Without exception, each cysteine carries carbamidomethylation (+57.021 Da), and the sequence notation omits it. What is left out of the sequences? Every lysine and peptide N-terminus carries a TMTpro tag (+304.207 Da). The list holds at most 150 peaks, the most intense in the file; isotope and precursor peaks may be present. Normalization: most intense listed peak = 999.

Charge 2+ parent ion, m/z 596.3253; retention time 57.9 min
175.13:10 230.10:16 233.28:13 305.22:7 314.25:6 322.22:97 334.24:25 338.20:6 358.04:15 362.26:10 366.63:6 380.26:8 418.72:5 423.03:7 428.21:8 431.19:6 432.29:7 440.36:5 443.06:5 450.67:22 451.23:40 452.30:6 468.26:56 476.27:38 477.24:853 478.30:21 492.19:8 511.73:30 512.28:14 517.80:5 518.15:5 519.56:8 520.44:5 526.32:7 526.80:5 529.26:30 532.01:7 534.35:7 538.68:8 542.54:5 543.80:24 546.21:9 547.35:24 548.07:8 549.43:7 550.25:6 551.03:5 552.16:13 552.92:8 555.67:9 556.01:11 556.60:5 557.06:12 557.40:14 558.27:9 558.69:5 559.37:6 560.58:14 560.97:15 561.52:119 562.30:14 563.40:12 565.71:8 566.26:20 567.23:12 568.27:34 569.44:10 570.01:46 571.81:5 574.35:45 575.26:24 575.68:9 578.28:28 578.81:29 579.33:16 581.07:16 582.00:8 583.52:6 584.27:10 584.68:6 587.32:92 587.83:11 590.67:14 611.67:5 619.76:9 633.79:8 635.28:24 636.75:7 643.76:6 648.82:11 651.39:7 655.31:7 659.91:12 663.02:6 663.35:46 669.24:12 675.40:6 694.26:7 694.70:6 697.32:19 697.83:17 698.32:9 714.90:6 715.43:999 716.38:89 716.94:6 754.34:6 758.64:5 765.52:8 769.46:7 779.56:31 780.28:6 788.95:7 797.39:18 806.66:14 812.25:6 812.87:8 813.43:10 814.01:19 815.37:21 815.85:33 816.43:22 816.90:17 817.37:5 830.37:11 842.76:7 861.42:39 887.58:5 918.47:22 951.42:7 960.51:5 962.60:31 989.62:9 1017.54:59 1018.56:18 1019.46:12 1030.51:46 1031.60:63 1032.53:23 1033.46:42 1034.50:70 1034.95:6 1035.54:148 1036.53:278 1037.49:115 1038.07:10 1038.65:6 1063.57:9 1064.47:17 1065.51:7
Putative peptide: GDWPTGVR - 99%
Chemical formula: C47[13C]7H83N13[15N]2O15
Precursor error: -0.7 ppm
Explained intensity: 48%
Measured neutral mass: 1190.636 Da
Residues whose order the peaks leave open: G1-D2, P4-T5
Fragment ions: a1 334.24, b2 477.24, b2 isotope 478.30, y5 529.26, p-H2O²⁺ 587.32, a3 635.28, b3 663.35, y6 715.43, y6 isotope 716.38, b5 861.42, b6 918.47, b7 1017.54, b7 isotope 1018.56

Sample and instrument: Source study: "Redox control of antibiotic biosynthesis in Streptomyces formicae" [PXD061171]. Taxon: Streptomyces formicae. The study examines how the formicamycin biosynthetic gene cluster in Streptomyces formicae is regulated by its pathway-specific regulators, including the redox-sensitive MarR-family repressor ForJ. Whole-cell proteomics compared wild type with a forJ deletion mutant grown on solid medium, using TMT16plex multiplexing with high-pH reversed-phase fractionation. Experimental condition: material: whole-cell biomass; medium: SFM agar; time: 5 days growth. The protease here was trypsin. Acquired on Orbitrap Eclipse with CID. Expect fragment mass errors of up to 0.5 m/z.